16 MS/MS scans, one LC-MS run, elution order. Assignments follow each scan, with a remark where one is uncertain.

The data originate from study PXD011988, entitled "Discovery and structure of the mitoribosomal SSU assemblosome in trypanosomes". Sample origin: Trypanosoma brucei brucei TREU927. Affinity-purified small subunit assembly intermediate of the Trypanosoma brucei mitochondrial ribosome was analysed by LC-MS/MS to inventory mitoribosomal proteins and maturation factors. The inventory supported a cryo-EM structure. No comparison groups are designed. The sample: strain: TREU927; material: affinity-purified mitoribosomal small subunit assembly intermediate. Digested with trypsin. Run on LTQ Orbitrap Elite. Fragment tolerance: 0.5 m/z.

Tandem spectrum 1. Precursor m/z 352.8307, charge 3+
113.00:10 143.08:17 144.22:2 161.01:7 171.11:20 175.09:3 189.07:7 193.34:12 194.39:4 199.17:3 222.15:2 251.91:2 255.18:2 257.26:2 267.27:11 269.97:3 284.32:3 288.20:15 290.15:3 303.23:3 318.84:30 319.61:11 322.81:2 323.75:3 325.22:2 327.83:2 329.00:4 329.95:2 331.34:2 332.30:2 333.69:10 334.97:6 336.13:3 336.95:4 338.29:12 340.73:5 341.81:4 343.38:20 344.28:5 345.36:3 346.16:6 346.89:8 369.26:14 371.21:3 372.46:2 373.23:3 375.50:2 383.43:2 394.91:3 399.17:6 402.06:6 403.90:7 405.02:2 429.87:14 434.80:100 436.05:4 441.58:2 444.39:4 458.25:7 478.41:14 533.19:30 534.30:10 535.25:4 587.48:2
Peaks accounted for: 333.69 y6^2, 369.26 y7^2, 434.80 y8^2, 189.07 b2, 171.11 b2-H2O
Top hit: GMMAMHPPGK [0.90]

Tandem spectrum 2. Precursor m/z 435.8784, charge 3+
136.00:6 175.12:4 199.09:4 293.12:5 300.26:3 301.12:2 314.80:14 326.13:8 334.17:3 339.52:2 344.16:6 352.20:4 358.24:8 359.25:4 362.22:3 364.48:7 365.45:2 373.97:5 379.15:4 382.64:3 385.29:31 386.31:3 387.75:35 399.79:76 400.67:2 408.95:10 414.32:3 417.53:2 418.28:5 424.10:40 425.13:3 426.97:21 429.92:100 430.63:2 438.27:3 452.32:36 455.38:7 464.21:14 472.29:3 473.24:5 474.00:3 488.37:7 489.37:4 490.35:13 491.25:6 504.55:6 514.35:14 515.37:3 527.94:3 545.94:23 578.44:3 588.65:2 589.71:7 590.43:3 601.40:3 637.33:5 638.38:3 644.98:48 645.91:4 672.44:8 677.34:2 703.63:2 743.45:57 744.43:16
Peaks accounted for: none made
Top hit: no peptide assigned

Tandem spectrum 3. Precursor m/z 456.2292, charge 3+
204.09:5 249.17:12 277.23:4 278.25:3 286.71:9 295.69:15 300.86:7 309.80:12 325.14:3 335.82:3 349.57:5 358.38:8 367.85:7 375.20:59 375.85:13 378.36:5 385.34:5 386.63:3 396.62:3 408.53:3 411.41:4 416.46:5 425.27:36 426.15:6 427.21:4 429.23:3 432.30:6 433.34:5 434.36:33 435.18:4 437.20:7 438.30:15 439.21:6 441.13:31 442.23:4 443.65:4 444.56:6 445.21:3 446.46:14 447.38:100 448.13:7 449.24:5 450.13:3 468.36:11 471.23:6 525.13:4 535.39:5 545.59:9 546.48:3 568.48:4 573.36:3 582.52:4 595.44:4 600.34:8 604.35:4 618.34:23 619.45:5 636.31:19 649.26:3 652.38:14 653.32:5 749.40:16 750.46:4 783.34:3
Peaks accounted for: 204.09 y2, 432.30 y4, 595.44 y5, 652.38 y6, 749.40 y7, 375.20 y7^2, 471.23 b4, 618.34 b5, 309.80 b5^2, 468.36 b8^2, 653.32 y6 M+1, 750.46 y7 M+1
Top hit: ERGQFPGYLDGK [0.99]

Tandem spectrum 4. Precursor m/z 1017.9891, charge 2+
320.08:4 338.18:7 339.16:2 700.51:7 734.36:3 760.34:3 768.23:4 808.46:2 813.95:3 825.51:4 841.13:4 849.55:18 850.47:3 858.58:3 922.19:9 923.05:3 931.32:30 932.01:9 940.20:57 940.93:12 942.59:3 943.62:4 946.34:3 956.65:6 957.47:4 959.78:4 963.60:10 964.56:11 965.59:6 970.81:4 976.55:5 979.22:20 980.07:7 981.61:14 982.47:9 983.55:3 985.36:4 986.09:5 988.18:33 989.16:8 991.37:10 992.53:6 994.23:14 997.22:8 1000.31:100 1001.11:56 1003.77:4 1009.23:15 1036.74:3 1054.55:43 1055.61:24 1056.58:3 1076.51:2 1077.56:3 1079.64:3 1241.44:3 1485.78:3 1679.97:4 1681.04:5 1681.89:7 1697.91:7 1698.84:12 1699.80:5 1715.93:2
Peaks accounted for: none made
Top hit: not identified

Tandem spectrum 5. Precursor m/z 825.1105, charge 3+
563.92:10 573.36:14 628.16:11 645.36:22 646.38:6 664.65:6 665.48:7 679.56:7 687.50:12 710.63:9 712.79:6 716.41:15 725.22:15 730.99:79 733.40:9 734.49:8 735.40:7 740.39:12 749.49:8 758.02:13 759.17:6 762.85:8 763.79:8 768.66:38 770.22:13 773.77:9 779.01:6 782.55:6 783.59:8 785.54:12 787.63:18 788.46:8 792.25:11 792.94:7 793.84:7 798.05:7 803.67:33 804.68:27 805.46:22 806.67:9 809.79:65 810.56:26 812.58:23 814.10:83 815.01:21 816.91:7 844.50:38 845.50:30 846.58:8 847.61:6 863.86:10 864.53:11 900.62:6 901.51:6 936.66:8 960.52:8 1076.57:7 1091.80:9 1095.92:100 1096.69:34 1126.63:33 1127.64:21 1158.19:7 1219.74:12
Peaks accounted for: 645.36 y7, 716.41 y8, 900.62 y10, 1126.63 y12, 563.92 y12^2, 628.16 y13^2, 814.10 y16^2, 863.86 y17^2, 1095.92 y21^2, 730.99 y21^3, 768.66 y22^3, 960.52 b9, 1091.80 b10, 1219.74 b11, 787.63 b14^2 or y9, 646.38 y7 M+1, 1127.64 y12 M+1
Top hit: AVIPTHEVLMQKPELAAGSTPGAR [0.90]

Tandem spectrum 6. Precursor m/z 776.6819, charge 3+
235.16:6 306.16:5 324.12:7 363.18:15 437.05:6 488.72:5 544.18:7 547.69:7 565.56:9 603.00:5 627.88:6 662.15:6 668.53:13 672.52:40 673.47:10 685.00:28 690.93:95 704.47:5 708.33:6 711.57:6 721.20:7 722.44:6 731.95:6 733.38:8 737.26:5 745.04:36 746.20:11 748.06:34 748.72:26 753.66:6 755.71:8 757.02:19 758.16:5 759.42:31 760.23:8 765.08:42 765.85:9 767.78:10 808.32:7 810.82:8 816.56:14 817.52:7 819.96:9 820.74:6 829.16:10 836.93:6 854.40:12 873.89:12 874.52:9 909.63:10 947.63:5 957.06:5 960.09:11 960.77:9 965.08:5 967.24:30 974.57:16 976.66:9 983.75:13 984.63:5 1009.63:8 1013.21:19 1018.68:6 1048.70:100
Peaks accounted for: none made
Top hit: no peptide assigned

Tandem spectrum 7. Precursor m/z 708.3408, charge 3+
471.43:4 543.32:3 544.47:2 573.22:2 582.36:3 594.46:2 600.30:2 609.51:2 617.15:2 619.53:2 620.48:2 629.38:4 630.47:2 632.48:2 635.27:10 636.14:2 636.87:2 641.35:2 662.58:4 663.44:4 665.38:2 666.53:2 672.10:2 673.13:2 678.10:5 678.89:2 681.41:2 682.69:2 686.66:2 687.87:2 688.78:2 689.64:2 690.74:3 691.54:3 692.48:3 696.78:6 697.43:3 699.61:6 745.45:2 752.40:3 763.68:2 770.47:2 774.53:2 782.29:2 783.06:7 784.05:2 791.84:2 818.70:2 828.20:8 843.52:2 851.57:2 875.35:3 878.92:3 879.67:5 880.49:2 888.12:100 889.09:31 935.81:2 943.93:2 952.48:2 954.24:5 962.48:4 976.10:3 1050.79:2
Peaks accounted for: none made
Top hit: unassigned

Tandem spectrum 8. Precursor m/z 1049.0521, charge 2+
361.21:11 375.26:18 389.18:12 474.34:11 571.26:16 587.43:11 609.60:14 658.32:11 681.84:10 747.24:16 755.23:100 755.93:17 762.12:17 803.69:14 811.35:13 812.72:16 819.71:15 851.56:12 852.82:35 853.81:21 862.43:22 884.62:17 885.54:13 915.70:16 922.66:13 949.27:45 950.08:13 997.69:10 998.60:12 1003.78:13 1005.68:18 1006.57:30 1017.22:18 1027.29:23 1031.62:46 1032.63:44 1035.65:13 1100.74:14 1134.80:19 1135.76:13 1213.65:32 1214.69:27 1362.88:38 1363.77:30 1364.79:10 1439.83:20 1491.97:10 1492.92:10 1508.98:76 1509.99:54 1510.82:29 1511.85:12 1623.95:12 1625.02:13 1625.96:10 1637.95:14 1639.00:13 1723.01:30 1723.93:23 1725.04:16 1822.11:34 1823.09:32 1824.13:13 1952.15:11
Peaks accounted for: 375.26 y3, 474.34 y4, 587.43 y5, 884.62 y8, 997.69 y9, 1508.98 y14, 755.23 y14^2, 1637.95 y15, 819.71 y15^2, 949.27 y17^2, 998.60 y18^2, 361.21 b3, 1100.74 b10, 1213.65 b11, 1439.83 b13, 755.93 b14^2, 1623.95 b15, 812.72 b15^2, 1723.01 b16, 1822.11 b17, 1491.97 y14-NH3, 1214.69 b11 M+1, 1492.92 y14-NH3 M+1, 1509.99 y14 M+1, 1625.02 b15 M+1, 1639.00 y15 M+1, 1723.93 b16 M+1, 1823.09 b17 M+1
Top hit: TVC[Carbamidomethyl]VEPGSNRLPEALVVEK [0.99]

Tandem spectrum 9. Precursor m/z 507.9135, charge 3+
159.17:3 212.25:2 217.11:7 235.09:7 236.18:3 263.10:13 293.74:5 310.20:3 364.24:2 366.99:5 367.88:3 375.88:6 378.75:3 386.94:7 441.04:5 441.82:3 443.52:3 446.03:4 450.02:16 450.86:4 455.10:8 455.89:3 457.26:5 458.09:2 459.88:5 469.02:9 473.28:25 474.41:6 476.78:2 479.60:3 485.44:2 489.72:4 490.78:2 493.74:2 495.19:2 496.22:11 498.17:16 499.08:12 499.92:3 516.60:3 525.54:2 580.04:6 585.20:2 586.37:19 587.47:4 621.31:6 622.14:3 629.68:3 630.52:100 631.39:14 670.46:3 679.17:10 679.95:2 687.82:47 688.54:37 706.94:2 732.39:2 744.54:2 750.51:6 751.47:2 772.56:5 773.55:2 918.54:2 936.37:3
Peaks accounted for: 310.20 y2, 473.28 y3, 586.37 y4, 772.56 y5, 630.52 y9^2, 687.82 y10^2, 263.10 b2, 364.24 b3, 621.31 b5, 375.88 b6^2, 936.37 b7, 469.02 b7^2, 688.54 b10^2, 732.39 b6-H2O, 235.09 a2, 159.17 immonium W, 474.41 y3 M+1, 587.47 y4 M+1, 622.14 b5 M+1, 773.55 y5 M+1
Top hit: FDTKEEWLYYK [0.99]

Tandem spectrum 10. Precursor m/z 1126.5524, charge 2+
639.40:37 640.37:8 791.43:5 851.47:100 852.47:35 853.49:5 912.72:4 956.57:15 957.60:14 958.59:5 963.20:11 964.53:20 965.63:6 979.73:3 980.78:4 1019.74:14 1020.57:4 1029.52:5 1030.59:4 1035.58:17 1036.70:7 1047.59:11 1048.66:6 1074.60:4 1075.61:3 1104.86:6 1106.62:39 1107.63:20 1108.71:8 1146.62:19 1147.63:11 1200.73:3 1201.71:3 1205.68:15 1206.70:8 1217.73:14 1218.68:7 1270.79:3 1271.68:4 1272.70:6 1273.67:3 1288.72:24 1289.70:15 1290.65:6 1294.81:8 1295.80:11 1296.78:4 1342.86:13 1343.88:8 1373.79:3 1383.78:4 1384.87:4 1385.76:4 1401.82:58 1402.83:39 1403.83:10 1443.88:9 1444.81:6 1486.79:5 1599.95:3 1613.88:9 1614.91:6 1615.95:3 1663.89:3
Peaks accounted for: 639.40 y5, 851.47 y7, 964.53 y8, 1035.58 y9, 1106.62 y10, 1205.68 y11, 1342.86 y12, 1443.88 y13, 1663.89 y15, 912.72 y16^2, 963.20 y17^2, 1019.74 y18^2, 1047.59 b9, 1146.62 b10, 1217.73 b11, 1288.72 b12, 1401.82 b13, 1613.88 b15, 791.43 b7-H2O, 1029.52 b9-H2O, 1270.79 b12-H2O, 1383.78 b13-H2O, 1373.79 a13, 640.37 y5 M+1, 852.47 y7 M+1, 965.63 y8 M+1, 1030.59 b9-H2O M+1, 1036.70 y9 M+1, 1048.66 b9 M+1, 1107.63 y10 M+1, 1147.63 b10 M+1, 1206.70 y11 M+1, 1218.68 b11 M+1, 1289.70 b12 M+1, 1343.88 y12 M+1, 1402.83 b13 M+1, 1444.81 y13 M+1, 1614.91 b15 M+1
Top hit: TLLTC[Carbamidomethyl]GYTHVAAIPDSVYDR [0.99]

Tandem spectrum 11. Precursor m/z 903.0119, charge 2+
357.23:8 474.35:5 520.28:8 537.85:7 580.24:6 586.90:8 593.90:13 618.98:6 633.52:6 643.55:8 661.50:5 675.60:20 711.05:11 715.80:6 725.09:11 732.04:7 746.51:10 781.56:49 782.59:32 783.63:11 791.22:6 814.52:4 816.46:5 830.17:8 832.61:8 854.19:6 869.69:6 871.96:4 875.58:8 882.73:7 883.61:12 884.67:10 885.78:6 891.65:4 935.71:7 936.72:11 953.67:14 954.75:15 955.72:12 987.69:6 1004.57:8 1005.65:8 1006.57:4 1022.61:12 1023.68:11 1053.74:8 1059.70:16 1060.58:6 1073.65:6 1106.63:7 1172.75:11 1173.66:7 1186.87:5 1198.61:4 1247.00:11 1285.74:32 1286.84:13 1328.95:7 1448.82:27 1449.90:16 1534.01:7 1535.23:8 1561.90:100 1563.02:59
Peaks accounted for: 357.23 y3, 520.28 y4, 633.52 y5, 746.51 y6, 875.58 y7, 1004.57 y8, 1059.70 b9, 1172.75 b10, 586.90 b10^2, 1285.74 b11, 643.55 b11^2, 1448.82 b12, 725.09 b12^2, 1561.90 b13, 781.56 b13^2, 830.17 b14^2, 987.69 y8-NH3, 1060.58 b9 M+1, 1173.66 b10 M+1, 1286.84 b11 M+1, 1449.90 b12 M+1, 1563.02 b13 M+1
Top hit: VPFSLTREELLYLPK [0.99]

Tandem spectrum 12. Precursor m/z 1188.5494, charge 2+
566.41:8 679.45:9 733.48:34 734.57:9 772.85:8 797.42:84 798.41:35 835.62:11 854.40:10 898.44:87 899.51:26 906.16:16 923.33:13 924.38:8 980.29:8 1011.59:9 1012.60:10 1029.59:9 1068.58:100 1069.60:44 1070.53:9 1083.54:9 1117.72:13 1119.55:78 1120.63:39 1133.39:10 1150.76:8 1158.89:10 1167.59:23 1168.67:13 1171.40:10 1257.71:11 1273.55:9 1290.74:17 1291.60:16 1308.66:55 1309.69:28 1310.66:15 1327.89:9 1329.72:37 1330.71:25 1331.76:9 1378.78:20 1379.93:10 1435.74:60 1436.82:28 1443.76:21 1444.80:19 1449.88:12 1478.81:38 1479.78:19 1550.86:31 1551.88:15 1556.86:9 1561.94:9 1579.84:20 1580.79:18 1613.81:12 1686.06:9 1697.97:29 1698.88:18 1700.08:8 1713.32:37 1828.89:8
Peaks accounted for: 797.42 y7, 898.44 y8, 1011.59 y9, 1068.58 y10, 1167.59 y11, 1378.78 y13, 1435.74 y14, 1550.86 y15, 1697.97 y16, 906.16 y17^2, 566.41 b5, 679.45 b6, 1308.66 b12, 1478.81 b14, 1579.84 b15, 1290.74 b12-H2O, 798.41 y7 M+1, 899.51 y8 M+1, 1069.60 y10 M+1, 1168.67 y11 M+1, 1309.69 b12 M+1, 1379.93 y13 M+1, 1436.82 y14 M+1, 1479.78 b14 M+1, 1551.88 y15 M+1, 1580.79 b15 M+1, 1698.88 y16 M+1
Top hit: DSSEFIFDGPNVGITPYGGM[Oxidation]TR [0.90]

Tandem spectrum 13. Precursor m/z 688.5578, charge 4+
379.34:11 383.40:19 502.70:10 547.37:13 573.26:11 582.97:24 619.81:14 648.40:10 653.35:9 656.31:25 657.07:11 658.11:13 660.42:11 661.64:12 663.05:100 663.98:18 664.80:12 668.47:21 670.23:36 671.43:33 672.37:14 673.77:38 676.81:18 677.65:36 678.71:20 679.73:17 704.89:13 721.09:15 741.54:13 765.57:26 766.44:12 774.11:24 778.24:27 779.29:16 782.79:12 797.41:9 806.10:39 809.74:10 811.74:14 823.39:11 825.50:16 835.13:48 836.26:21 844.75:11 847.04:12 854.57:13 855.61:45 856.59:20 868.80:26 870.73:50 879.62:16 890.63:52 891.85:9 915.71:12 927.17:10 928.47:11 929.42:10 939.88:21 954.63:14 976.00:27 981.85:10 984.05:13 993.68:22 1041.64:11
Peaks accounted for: none made
Top hit: not identified

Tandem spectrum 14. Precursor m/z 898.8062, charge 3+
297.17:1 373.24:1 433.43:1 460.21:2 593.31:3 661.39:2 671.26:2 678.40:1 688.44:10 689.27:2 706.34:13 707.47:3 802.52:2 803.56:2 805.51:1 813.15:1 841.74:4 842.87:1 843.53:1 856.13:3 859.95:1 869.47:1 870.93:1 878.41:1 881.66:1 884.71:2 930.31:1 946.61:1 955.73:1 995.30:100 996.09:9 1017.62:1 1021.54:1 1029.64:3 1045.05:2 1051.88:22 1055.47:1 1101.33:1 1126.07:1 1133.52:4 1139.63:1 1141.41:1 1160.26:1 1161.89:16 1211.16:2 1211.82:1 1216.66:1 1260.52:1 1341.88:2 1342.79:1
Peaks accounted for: 1341.88 y11, 671.26 y11^2, 841.74 y15^2, 995.30 y18^2, 1051.88 y19^2, 1161.89 y21^2, 1211.16 y22^2, 593.31 b6, 706.34 b7, 688.44 b7-H2O or y5-NH3, 707.47 b7 M+1, 1342.79 y11 M+1
Top hit: DSAVGYLPPLGPADPLDTIPFFVHR [0.90]

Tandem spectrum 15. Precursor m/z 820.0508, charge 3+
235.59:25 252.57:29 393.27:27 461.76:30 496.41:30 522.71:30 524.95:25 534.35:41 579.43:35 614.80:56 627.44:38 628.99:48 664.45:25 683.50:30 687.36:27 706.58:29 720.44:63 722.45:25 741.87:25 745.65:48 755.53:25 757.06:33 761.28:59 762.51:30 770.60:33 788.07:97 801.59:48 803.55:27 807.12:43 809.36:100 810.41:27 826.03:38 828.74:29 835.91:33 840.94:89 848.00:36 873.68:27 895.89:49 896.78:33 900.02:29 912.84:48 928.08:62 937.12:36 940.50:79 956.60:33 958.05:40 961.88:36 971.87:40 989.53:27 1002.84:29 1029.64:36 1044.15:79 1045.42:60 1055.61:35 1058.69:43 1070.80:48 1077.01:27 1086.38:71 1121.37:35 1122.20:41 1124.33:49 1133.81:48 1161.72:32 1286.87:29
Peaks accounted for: none made
Top hit: unassigned

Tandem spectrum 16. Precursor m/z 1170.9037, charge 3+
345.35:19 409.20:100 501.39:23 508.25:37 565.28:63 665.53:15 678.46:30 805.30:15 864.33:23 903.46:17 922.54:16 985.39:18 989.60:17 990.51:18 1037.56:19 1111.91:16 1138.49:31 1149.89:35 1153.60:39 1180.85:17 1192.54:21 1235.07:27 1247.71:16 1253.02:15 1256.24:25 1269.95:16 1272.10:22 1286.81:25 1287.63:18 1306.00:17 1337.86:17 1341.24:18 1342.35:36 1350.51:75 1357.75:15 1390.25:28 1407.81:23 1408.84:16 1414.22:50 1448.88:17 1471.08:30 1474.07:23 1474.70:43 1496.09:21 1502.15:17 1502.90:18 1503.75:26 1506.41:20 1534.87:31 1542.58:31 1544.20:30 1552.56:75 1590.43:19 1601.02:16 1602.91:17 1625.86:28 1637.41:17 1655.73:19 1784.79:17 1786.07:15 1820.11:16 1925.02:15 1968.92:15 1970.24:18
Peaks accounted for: 409.20 y3, 508.25 y4, 565.28 y5, 678.46 y6, 922.54 y8, 1037.56 y9, 1138.49 y10, 1542.58 y13, 1655.73 y14, 864.33 y15^2, 1256.24 y22^2, 1350.51 y24^2, 1357.75 b12, 1784.79 b16, 1968.92 b18, 985.39 b18^2, 1474.07 b26^2, 1502.15 b27^2, 1341.24 y24-H2O^2
Top hit: IQQLESLSTDIENELAALEQFTDDELGVM[Oxidation]SR [0.90]